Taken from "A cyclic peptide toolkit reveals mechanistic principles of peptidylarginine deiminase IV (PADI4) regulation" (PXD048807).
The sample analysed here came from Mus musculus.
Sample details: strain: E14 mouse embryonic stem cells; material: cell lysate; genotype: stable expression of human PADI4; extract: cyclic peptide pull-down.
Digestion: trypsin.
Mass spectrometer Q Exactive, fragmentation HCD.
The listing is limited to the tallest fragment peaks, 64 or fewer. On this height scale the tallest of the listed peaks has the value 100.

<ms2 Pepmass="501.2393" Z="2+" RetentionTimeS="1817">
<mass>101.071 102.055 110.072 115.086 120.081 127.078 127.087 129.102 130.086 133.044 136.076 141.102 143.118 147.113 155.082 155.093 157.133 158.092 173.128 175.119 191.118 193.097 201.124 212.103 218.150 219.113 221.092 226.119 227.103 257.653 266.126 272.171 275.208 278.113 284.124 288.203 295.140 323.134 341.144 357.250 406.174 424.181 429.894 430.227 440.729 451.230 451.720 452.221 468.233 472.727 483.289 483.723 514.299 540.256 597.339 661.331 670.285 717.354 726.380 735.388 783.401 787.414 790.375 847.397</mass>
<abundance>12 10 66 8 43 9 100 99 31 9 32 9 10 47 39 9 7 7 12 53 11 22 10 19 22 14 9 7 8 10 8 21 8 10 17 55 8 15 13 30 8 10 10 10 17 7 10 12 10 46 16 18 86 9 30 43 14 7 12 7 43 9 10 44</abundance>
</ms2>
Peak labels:
- imm E, 102.055
- a(2), 127.087
- b(2), 155.082
- y(1)-NH3, 158.092
- y(1), 175.119
- b(3), 212.103
- y(4)²⁺, 257.653
- PGE internal, 284.124
- y(2), 288.203
- b(4)-H2O, 323.134
- b(4), 341.144
- b(5)-CH4SO, 424.181
- y(8)-CH4SO²⁺, 440.729
- y(8)²⁺, 472.727
- y(4), 514.299
- y(5)-CH4SO, 597.339
- y(5), 661.331
- y(6)-CH4SO, 726.380
- y(7)-CH4SO, 783.401
- y(6), 790.375
- y(7), 847.397
Proposed sequence: GPGEM(ox)PEIR
How sure: 99%
Modifications: oxidation on M5
Monoisotopic mass: 1000.4648 Da
Protein match: Midasin (Mdn1, A2ANY6)
Residues: 5540-5548
Precursor neutral mass: 1000.464 Da
Stretches of unproven order: P6-E7